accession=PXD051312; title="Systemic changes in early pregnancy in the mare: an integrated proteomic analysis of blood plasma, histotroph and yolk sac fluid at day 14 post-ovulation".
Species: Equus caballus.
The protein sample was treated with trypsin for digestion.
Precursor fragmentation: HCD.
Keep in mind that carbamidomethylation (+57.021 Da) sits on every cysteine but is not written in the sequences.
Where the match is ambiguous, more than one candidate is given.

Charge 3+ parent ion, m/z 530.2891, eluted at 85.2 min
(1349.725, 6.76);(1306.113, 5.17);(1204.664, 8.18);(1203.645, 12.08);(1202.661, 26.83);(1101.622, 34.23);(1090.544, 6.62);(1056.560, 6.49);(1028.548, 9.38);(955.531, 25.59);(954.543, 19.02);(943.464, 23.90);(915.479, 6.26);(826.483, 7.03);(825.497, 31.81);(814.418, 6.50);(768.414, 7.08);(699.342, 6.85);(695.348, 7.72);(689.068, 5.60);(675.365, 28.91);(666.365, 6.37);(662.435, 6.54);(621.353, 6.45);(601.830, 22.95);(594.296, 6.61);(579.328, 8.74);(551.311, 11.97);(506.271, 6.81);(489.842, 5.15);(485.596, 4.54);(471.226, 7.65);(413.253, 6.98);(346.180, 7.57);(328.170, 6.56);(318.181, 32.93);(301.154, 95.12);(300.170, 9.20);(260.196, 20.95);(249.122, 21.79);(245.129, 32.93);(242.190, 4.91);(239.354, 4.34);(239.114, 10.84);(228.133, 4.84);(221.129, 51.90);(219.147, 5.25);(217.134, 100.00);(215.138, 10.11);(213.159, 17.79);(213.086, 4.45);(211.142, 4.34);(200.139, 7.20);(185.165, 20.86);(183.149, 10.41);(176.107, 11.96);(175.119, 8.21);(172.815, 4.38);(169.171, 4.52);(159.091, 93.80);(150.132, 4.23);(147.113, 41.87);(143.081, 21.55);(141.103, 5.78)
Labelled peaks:
143.08 → b2
147.11 → y1
260.20 → y2
413.25 → y6++
551.31 → y8++
601.83 → y9++
662.44 → y5
666.37 → y10-H2O++
675.37 → y10++
825.50 → y6
954.54 → y7
1101.62 → y8
1202.66 → y9
1349.73 → y10
Candidate: AAPFTFEYRVFLK (prob. 0.99)
Mods: none
Molecular formula: C79H113N17O18
Monoisotopic mass: 1587.8449 Da
Explained intensity: 27%
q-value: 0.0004
Neutral mass: 1587.845 Da